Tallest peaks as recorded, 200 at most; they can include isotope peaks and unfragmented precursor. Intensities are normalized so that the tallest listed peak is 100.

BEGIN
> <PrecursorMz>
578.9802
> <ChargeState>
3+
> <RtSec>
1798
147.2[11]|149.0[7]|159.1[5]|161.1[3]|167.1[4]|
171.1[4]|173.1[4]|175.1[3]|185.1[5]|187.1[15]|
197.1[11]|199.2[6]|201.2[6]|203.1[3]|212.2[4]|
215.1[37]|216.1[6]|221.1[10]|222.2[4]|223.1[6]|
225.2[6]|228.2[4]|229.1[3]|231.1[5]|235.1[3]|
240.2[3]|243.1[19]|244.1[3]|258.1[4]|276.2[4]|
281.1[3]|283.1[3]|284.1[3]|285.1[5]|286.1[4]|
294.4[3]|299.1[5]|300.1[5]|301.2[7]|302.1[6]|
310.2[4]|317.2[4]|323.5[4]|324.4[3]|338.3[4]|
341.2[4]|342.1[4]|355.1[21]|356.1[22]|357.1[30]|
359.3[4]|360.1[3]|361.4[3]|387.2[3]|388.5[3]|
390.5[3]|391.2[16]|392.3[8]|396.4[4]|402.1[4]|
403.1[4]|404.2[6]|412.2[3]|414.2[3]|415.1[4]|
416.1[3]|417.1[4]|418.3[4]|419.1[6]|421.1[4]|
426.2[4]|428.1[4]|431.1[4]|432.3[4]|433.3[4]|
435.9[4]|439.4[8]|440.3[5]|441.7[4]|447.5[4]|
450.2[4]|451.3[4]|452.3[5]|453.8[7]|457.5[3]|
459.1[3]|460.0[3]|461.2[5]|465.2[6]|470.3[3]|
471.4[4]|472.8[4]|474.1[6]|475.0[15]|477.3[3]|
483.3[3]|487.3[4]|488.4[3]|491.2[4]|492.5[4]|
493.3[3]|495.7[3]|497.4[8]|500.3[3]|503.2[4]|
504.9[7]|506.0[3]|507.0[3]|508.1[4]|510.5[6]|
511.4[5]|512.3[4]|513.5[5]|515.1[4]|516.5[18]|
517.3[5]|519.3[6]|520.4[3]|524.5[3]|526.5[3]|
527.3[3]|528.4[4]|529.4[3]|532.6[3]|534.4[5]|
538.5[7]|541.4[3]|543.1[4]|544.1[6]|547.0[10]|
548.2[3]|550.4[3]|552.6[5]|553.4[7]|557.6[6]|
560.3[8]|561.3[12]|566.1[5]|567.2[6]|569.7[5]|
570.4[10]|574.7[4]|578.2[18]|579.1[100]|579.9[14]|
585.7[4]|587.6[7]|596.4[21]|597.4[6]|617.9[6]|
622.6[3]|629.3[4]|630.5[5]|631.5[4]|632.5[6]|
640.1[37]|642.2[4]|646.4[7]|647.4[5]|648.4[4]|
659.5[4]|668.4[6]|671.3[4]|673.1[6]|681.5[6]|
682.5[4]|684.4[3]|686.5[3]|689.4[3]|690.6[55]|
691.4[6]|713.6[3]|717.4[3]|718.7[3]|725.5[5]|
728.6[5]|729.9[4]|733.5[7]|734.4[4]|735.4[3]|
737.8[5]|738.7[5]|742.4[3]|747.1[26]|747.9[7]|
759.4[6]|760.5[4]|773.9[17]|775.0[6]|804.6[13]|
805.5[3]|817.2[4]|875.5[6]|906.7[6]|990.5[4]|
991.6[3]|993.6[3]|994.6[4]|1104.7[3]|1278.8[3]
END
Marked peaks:
690.6: y13++
640.1: y12++
215.1: a2
747.1: y14++
356.1: b3
596.4: y11++
243.1: b2
391.2: y3
804.6: y7
147.2: y1
733.5: y6
875.5: y8
673.1: b13++
519.3: y4
632.5: y5
225.2: b2-H2O
734.4: y6 13C
990.5: y9
805.5: y7 13C
1104.7: y10
1278.8: y12
Best hit: EIITSSNDAATLKPFK (99%)
PTMs: none
Elemental formula: C77H127N19O26
Mass error: -0.7 ppm
Explained intensity: 23%
Backbone bonds with an ion: 13 of 15
Protein: Beta-ketoacyl synthase (Ccel_0861, B8I8K0)
Residues: 2453-2468
Observed mass: 1733.919 Da

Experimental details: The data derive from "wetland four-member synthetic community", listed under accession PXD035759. Sample details: organism: Ruminiclostridium cellulolyticum + Desulfovibrio vulgaris + Methanospirillum hungatei + Methanosaeta concilii; strain: H10 + Hildenborough + JF-1 + GP6; material: cells (quad-culture cell pellet); medium: modified VM medium with 10 g/L cellulose. The protease used was trypsin. Measured on LTQ Orbitrap Elite (HCD). Expect fragment mass errors of up to 0.5 m/z.